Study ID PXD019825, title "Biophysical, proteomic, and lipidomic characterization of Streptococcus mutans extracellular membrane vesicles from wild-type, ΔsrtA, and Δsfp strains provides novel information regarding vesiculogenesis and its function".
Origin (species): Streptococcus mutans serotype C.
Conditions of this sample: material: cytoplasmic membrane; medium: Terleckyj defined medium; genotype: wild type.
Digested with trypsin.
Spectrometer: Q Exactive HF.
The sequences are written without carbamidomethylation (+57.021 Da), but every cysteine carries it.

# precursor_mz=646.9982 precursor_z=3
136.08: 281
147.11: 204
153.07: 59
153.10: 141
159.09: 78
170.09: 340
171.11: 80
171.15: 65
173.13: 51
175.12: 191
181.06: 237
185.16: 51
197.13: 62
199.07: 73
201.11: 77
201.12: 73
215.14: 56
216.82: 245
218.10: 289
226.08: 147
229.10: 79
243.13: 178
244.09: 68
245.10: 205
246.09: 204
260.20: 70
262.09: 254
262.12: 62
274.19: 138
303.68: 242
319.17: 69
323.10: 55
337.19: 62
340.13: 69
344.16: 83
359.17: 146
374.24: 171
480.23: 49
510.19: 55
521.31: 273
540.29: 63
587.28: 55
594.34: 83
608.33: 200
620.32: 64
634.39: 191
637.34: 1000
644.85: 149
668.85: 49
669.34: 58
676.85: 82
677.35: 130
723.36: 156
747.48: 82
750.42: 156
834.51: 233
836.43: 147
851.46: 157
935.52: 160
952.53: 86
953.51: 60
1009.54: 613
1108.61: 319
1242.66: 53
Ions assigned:
m/z 175.12: y1
m/z 274.19: y2
m/z 540.29: y4
m/z 637.34: y5
m/z 319.17: y5 2+
m/z 750.42: y6
m/z 851.46: y7
m/z 952.53: y8
m/z 1009.54: y9
m/z 1108.61: y10
m/z 676.85: y12 2+
m/z 246.09: b2
m/z 359.17: b3
m/z 587.28: b5
m/z 620.32: y5-NH3
m/z 644.85: y12-CH4SO 2+
m/z 218.10: a2
m/z 344.16: int VPM(+15.99)
m/z 677.35: y12 2+ isotope
Peptide call: NMIEVPM(+15.99)VGTTIPHEVR 0.98
Theoretical neutral mass: 1937.9703 Da | Intensity explained: 41% | Measured neutral mass: 1937.973 Da | Residues whose order the peaks leave open: N1-M2, E4-V5, P6-M7, H14-E15